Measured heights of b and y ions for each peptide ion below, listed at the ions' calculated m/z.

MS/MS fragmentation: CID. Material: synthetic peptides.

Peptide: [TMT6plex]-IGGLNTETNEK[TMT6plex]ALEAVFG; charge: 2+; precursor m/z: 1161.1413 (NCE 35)
(343.254 2.0) "b1+"; (400.276 1.0) "b2+"; (457.297 1.0) "b3+"
(570.381 3.0) "b4+"; (684.424 3.0) "b5+"; (785.472 5.0) "b6+"
(808.456 10.0) "b11++"; (843.975 14.0) "b12++"; (876.454 2.0) "y14++"
(900.517 12.0) "b13++"; (914.514 7.0) "b7+"; (932.996 5.0) "y15++"
(961.507 2.0) "y16++"; (965.038 73.0) "b14++"; (990.018 9.0) "y17++"
(1000.557 45.0) "b15++"; (1015.562 5.0) "b8+"; (1050.091 100.0) "b16++"
(1063.635 6.0) "y8+"; (1123.625 47.0) "b17++"; (1129.605 15.0) "b9+"
(1192.677 2.0) "y9+"; (1258.648 6.0) "b10+"; (1306.720 1.0) "y10+"
(1407.768 4.0) "y11+"; (1615.906 1.0) "b11+"; (1637.858 4.0) "y13+"
(1979.028 3.0) "y17+"

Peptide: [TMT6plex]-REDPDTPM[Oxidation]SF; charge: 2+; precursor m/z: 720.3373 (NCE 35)
(386.271 4.3) "b1+"; (400.154 2.2) "y3+"; (421.714 6.5) "b5++"
(497.206 17.4) "y4+"; (515.314 4.3) "b2+"; (594.282 4.3) "b8++"
(598.254 34.8) "y5+"; (630.341 100.0) "b3+"; (637.798 6.5) "b9++"
(810.334 47.8) "y7+"; (842.421 63.0) "b5+"; (925.361 6.5) "y8+"
(943.468 6.5) "b6+"

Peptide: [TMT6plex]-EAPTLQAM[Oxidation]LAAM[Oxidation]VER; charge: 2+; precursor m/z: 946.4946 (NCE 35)
(359.213 100.0) "b1+"; (430.250 100.0) "b2+"; (869.493 100.0) "b6+"
(1462.739 50.0) "y13+"

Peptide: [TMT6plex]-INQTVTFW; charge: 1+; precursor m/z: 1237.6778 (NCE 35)
(457.297 13.0) "b2+"; (585.356 34.8) "b3+"; (686.403 73.9) "b4+"
(785.472 100.0) "b5+"; (886.520 97.8) "b6+"; (1033.588 50.0) "b7+"

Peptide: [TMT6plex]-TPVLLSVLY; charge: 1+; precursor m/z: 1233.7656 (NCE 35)
(527.339 2.0) "b3+"; (640.423 4.0) "b4+"; (753.507 4.0) "b5+"
(840.539 40.0) "b6+"; (903.555 3.0) "y8+"; (939.608 16.0) "b7+"
(1052.692 100.0) "b8+"

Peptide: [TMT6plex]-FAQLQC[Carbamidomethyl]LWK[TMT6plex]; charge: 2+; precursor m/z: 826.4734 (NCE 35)
(376.276 92.0) "y1+"; (377.239 64.0) "b1+"; (448.276 46.0) "b2+"
(562.355 92.0) "y2+"; (576.334 100.0) "b3+"; (602.839 1.0) "y7++"
(638.358 7.0) "y8++"; (675.439 44.0) "y3+"; (689.418 71.0) "b4+"
(835.470 56.0) "y4+"; (963.528 75.0) "y5+"; (977.508 39.0) "b6+"
(1076.612 73.0) "y6+"; (1090.592 73.0) "b7+"; (1204.671 57.0) "y7+"
(1275.708 72.0) "y8+"; (1276.671 91.0) "b8+"

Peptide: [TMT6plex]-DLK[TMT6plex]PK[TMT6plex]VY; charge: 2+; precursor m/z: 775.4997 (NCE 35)
(345.197 12.0) "b1+"; (458.281 6.0) "b2+"; (546.863 6.0) "y5++"
(603.405 100.0) "y6++"; (635.429 26.0) "b5++"; (638.407 2.0) "y3+"
(684.963 58.0) "b6++"; (735.460 58.0) "y4+"; (815.539 37.0) "b3+"
(912.592 1.0) "b4+"; (1092.718 8.0) "y5+"; (1205.802 10.0) "y6+"

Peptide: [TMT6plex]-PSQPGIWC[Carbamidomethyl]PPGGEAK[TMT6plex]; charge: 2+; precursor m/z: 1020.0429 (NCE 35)
(376.276 9.8) "y1+"; (414.255 6.5) "b2+"; (447.313 12.0) "y2+"
(542.314 34.8) "b3+"; (576.355 2.2) "y3+"; (633.377 3.3) "y4+"
(690.398 12.0) "y5+"; (696.388 10.9) "b5+"; (700.863 1.1) "y11++"
(749.390 3.3) "y12++"; (787.451 17.4) "y6+"; (809.472 28.3) "b6+"
(884.504 100.0) "y7+"; (995.551 22.8) "b7+"; (1044.535 20.7) "y8+"
(1155.582 50.0) "b8+"; (1230.614 26.1) "y9+"; (1252.635 3.3) "b9+"
(1343.698 4.3) "y10+"; (1400.719 4.3) "y11+"; (1406.709 2.2) "b11+"
(1463.730 1.1) "b12+"; (1497.772 47.8) "y12+"; (1592.773 6.5) "b13+"
(1663.810 5.4) "b14+"; (1712.863 1.1) "y14+"

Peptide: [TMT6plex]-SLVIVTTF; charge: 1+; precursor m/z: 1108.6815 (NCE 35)
(317.202 7.8) "b1+"; (430.286 23.5) "b2+"; (529.355 80.4) "b3+"
(642.439 100.0) "b4+"; (741.507 100.0) "b5+"; (842.555 43.1) "b6+"
(943.603 15.7) "b7+"

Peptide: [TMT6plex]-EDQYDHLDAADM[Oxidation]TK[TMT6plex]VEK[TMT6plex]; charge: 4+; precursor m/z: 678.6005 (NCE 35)
(359.213 1.0) "b1+"; (376.276 3.0) "y1+"; (474.240 5.0) "b2+"
(481.326 2.0) "y4++"; (505.318 2.0) "y2+"; (509.227 23.0) "b6++"
(531.850 2.0) "y5++"; (565.769 11.0) "b7++"; (602.298 2.0) "b3+"
(604.387 3.0) "y3+"; (605.367 11.0) "y6++"; (611.338 10.0) "y12+++"
(623.283 15.0) "b8++"; (649.680 4.0) "y13+++"; (658.801 15.0) "b9++"
(662.881 100.0) "y7++"; (694.320 1.0) "b10++"; (698.400 5.0) "y8++"
(703.338 4.0) "b14+++"; (733.918 7.0) "y9++"; (746.721 5.0) "y15+++"
(751.833 10.0) "b11++"; (765.362 2.0) "b4+"; (779.375 2.0) "b16+++"
(785.063 1.0) "y16+++"; (791.432 27.0) "y10++"; (825.351 1.0) "b12++"
(847.974 10.0) "y11++"; (880.389 9.0) "b5+"; (916.503 2.0) "y12++"
(1017.448 1.0) "b6+"

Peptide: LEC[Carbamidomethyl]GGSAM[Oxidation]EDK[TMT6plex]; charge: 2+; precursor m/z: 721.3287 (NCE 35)
(376.276 19.0) "y1+"; (403.165 7.0) "b3+"; (419.713 2.0) "y5++"
(460.186 6.0) "b4+"; (463.229 1.0) "y6++"; (491.303 14.0) "y2+"
(491.739 1.0) "y7++"; (517.208 7.0) "b5+"; (520.250 2.0) "y8++"
(600.265 100.0) "y9++"; (604.240 6.0) "b6+"; (620.345 23.0) "y3+"
(664.787 11.0) "y10++"; (675.277 6.0) "b7+"; (767.381 32.0) "y4+"
(822.312 6.0) "b8+"; (838.418 27.0) "y5+"; (925.450 17.0) "y6+"
(951.355 5.0) "b9+"; (982.471 10.0) "y7+"; (1039.493 24.0) "y8+"
(1066.382 12.0) "b10+"; (1199.523 7.0) "y9+"